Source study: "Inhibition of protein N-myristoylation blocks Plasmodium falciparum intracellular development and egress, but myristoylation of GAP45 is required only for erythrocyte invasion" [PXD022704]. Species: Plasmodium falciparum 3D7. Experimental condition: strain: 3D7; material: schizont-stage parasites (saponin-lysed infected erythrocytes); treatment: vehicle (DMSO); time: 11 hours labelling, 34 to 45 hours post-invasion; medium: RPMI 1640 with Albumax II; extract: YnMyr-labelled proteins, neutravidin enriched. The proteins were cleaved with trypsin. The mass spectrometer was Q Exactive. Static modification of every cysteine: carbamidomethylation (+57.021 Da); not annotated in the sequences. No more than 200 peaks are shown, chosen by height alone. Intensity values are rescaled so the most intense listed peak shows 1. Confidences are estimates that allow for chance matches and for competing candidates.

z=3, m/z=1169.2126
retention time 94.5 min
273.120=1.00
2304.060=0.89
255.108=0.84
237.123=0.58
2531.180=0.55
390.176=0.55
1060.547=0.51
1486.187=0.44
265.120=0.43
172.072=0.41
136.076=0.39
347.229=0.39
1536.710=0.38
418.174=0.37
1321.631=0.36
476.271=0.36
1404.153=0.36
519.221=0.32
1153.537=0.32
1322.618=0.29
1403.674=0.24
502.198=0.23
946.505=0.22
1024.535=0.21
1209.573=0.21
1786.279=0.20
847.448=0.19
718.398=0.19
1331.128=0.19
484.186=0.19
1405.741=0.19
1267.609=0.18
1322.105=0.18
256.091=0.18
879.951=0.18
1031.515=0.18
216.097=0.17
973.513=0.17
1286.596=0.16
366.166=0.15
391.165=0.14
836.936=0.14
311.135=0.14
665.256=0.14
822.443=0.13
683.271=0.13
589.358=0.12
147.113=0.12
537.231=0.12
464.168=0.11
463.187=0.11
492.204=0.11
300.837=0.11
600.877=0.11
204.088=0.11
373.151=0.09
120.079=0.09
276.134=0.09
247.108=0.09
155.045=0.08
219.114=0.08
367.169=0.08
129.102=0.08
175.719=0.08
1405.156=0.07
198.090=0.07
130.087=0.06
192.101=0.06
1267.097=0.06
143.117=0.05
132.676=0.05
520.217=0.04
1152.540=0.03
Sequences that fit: {"GNTYTYFQNIDEDADDNDLLKNVEELESLK": "firm"}
Calculated monoisotopic mass: 3504.6056 Da
Mass error: +2.9 ppm
Neutral mass: 3504.616 Da
Residues the ladder does not order: G1-N2, Y4-T5, F7-Q8, N9-I10, D11-D15, N17-K21, S28-L29
Fragment matches: immonium F (120.079); y(1)-18 (129.102); y(1)-17 (130.087); immonium Y (136.076); y(1) (147.113); b(2)-17 (155.045); b(2) (172.072); internal-NT (216.097); internal-TY-28 (237.123); internal-TY-18 (247.108); b(3)-18 (255.108); b(3)-17 (256.091); internal-TY (265.120); b(3) (273.120); internal-FQ (276.134); y(3) (347.229); internal-TYT (366.166); internal-TYT 13C (367.169); internal-FQN (390.176); b(4)-18 (418.174); y(4) (476.271); b(5)-18 (519.221); b(5) (537.231); y(5) (589.358); b(6)-17 (683.271); y(6) (718.398); y(14)^2+ (822.443); y(7) (847.448); y(15)^2+ (879.951); y(8) (946.505); y(9) (1060.547); y(20)^2+ (1152.540); y(23)-17^2+ (1321.631); y(24)^2+ (1403.674); y(20) (2304.060); y(22) (2531.180)